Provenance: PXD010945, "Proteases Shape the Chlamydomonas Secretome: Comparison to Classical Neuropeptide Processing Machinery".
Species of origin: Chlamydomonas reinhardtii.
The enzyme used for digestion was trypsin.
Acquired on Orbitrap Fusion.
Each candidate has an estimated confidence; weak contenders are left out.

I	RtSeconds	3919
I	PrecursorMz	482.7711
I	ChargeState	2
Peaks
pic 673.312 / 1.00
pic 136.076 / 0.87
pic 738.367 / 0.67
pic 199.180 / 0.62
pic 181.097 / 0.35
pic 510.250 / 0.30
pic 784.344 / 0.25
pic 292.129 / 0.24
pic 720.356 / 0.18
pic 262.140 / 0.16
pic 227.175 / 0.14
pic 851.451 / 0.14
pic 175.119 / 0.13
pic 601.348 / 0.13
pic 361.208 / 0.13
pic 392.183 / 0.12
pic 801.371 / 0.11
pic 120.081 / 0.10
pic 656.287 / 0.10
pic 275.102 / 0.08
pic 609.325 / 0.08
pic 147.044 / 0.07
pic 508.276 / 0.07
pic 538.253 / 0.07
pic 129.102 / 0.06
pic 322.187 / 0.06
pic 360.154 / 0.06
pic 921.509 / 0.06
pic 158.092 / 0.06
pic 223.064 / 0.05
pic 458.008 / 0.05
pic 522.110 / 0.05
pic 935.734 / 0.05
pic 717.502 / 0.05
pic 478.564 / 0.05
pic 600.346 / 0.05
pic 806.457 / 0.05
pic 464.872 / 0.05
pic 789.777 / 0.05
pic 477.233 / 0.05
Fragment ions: [(262.14, "y2 +DK"), (361.21, "y3 +V"), (508.28, "y4 +F"), (609.33, "y5 +T"), (738.37, "y6 +E"), (851.45, "y7 +I"), (227.18, "b2 +LI"), (129.10, "y1-H2O"), (720.36, "y6-H2O"), (199.18, "a2"), (477.23, "internal-ETFV"), (120.08, "immonium F")]
Best candidate: LIETFVDK (99%)
Elemental formula: C45H73N9O14 | Calculated mass: 963.5277 Da | Precursor mass error: -0.1 ppm | Intensity explained: 35% | Protein: Uncharacterized protein (CHLRE_03g146487v5, A8J2W2) | Taxon: Chlamydomonas reinhardtii | Precursor neutral mass: 963.528 Da | Stretches of unproven order: D7-K8